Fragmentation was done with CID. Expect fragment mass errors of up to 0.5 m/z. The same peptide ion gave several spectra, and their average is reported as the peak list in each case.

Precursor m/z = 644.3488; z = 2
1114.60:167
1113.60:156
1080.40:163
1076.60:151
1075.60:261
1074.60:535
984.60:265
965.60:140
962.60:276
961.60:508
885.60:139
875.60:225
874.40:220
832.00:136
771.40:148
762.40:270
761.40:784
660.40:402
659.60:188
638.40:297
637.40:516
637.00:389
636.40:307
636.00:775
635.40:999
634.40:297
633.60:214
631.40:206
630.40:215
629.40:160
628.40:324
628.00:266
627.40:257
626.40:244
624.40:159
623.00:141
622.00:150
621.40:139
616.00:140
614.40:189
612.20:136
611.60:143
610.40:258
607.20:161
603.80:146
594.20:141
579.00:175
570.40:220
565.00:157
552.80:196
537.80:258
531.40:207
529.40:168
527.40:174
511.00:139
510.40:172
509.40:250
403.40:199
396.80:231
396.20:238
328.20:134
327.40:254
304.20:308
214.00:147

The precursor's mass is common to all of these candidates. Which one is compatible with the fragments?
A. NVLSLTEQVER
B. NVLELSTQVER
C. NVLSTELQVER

Pick A, NVLSLTEQVER. Per candidate, the matched b and y ions number 16 for A, 12 for B and 12 for C.

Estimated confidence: secure
Peaks accounted for: [(304.20, "y2"), (396.20, "b4-H2O"), (403.40, "y3"), (509.40, "b5-H2O"), (527.40, "b5"), (531.40, "y4"), (537.80, "y9++"), (610.40, "b6-H2O"), (628.40, "b6"), (629.40, "b6 M+1"), (635.40, "prec-H2O++"), (660.40, "y5"), (761.40, "y6"), (762.40, "y6 M+1"), (874.40, "y7"), (885.60, "b8"), (961.60, "y8"), (962.60, "y8 M+1"), (984.60, "b9"), (1074.60, "y9"), (1075.60, "y9 M+1"), (1113.60, "b10")]